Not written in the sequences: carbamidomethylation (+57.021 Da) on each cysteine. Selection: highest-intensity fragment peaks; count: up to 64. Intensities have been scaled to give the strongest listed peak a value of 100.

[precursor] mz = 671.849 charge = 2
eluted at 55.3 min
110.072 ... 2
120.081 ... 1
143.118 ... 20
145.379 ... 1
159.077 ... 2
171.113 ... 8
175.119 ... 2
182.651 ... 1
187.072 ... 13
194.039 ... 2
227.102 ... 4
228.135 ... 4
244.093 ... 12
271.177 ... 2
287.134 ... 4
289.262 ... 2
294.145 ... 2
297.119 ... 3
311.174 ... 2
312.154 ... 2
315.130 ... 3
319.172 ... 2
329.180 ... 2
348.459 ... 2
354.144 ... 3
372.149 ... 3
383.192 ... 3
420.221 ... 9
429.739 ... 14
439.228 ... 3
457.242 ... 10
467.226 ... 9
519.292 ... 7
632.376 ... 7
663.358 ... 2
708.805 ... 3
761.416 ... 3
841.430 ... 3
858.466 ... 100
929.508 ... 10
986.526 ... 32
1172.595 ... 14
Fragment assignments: 858.466 (y8+), 986.526 (y10+), 143.118 (a2+), 1172.595 (y12+), 429.739 (y8++), 187.072 (internal GE), 244.093 (internal GEG), 929.508 (y9+), 420.221 (y4+), 467.226 (b6-H2O+), 171.113 (b2+), 632.376 (y6+), 519.292 (y5+), 227.102 (internal PE), 228.135 (b3+), 761.416 (y7+), 315.130 (internal GEGA), 159.077 (internal TG), 175.119 (y1+), 319.172 (y3+)
Best hit: GIGEGAPEIVTGSR - confident
Modified residues: none; Elemental formula: C56H95N17O21; Theoretical neutral mass: 1341.6888 Da; Matched intensity: 83%; Backbone bonds with an ion: 11 of 13; Protein: Dynein axonemal assembly factor 10 (DNAAF10, Q96MX6); Protein positions: 124-137

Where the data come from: Sample species: Homo sapiens. Peptides were fragmented with HCD.